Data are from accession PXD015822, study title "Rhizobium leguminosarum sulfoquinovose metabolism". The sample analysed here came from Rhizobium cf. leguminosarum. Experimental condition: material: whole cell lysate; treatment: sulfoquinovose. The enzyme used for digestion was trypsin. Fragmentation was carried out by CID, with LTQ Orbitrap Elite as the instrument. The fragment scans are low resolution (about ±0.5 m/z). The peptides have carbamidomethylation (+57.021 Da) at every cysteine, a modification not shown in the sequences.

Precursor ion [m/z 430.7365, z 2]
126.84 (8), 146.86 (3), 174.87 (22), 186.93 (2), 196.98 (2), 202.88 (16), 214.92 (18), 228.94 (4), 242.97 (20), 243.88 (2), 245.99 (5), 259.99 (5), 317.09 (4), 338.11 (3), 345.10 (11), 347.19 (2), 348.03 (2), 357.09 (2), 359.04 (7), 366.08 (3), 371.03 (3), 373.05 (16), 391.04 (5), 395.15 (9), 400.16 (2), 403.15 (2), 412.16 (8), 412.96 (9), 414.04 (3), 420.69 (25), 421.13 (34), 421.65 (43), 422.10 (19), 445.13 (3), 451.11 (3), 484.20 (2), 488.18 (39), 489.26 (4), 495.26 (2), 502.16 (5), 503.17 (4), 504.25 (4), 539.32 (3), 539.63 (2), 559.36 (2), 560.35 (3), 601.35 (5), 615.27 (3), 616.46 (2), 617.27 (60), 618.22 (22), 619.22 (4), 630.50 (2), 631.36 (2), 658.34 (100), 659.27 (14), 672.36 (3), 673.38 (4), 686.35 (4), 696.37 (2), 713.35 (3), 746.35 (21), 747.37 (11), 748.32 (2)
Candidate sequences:
  AMGIEIAR | 0.99
Modified residues: none; Calculated mass: 859.4586 Da; Error: -0.1 ppm; Explained intensity: 47%; Cleavages seen: 7 of 7
Assignments: y6 658.34, prec-18^2 421.65, y4 488.18, y1 or a2 174.87, b2 202.88, b4 373.05, y6 M+1 659.27, a4 345.10, y7^2 395.15, y3 359.04, b5 502.16, y5 601.35, b3 259.99, y2 245.99, y4 M+1 489.26, b7 686.35, b6 615.27, b5-18 484.20